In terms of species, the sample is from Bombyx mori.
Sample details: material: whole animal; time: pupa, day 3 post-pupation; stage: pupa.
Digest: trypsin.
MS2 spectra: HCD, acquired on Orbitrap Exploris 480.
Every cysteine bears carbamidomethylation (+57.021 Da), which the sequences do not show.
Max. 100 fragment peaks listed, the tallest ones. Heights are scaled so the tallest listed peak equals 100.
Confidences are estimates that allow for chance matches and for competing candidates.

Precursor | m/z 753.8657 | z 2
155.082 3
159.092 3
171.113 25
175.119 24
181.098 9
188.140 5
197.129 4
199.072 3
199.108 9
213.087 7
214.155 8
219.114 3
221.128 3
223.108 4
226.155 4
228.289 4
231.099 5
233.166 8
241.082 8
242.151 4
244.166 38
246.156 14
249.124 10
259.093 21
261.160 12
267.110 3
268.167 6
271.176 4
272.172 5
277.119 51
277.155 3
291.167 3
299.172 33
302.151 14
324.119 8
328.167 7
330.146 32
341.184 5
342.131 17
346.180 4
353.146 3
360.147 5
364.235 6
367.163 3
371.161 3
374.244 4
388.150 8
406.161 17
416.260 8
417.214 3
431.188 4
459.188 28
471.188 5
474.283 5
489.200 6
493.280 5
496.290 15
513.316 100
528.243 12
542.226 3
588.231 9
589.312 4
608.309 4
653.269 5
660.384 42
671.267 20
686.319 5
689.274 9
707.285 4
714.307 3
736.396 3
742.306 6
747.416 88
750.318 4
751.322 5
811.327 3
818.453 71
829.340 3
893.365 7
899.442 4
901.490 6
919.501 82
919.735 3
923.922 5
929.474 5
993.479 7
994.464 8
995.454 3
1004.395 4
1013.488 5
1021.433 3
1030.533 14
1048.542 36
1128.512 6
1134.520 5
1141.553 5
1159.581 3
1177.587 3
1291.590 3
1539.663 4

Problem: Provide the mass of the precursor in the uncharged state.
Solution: Using (m/z − 1.00728) × 2, the mass is 1505.717 Da.

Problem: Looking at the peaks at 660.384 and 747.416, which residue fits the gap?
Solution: The gap amounts to 87.032; the matching residue is serine (S) at residue mass 87.032.

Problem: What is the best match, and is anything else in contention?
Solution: [Gln->pyro-Glu]-QAFEETASFPGLAR
Confidence: 99%

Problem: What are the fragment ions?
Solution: 155.082 (a2), 171.113 (int. GL), 175.119 (y1), 213.087 (int. ET-18), 219.114 (int. AF), 231.099 (int. ET), 241.082 (int. EE-18), 242.151 (int. GLA), 246.156 (y2), 249.124 (int. FE-28), 259.093 (int. EE), 268.167 (int. PGL), 277.119 (int. FE), 302.151 (a3), 330.146 (b3), 388.150 (int. FEE-18), 406.161 (int. FEE), 416.260 (y4), 459.188 (b4), 496.290 (y5-17), 513.316 (y5), 588.231 (b5), 660.384 (y6), 671.267 (b6-18), 689.274 (b6), 742.306 (b7-18), 747.416 (y7), 818.453 (y8), 829.340 (b8-18), 901.490 (y9-18), 919.501 (y9), 1030.533 (y10-18), 1048.542 (y10), 1159.581 (y11-18), 1177.587 (y11)
Probably co-isolated: ESYDNFYDWIR, charge 2, m/z 754.33; its peaks: 474.283 (y3), 589.312 (y4), 899.442 (y6), 1013.488 (y7), 1128.512 (y8)